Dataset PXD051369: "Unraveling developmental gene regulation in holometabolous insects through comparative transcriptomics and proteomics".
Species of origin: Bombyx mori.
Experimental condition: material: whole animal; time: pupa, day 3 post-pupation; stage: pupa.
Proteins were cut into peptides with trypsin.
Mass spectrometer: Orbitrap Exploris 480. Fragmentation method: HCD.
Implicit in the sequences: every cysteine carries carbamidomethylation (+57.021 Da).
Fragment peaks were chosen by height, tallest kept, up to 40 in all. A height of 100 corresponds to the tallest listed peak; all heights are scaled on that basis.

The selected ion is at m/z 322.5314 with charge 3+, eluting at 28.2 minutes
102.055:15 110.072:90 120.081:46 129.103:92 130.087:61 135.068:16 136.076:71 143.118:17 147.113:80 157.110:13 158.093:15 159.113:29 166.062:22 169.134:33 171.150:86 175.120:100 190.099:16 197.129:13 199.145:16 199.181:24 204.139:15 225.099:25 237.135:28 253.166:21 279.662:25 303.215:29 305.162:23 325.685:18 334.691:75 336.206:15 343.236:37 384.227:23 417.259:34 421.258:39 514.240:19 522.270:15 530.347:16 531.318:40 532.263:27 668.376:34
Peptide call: VVVHSTPVK
Chance of being right: 99%
Mods: none | Molecular formula: C44H76N12O12 | Calculated mass: 964.5706 Da | Precursor error: +1.9 ppm | Bond coverage: 5 of 8 | Precursor neutral mass: 964.572 Da
Explained peaks: {"147.113": "y1", "343.236": "y3", "531.318": "y5", "668.376": "y6", "334.691": "y6²⁺", "384.227": "y7²⁺", "199.145": "b2", "129.103": "y1-H2O", "130.087": "y1-NH3", "325.685": "y6-H2O²⁺", "417.259": "b4-H2O", "171.150": "a2", "169.134": "int(PV-CO)", "197.129": "int(PV)", "225.099": "int(HS)", "237.135": "int(VH)", "336.206": "int(VVH)", "110.072": "immonium H"}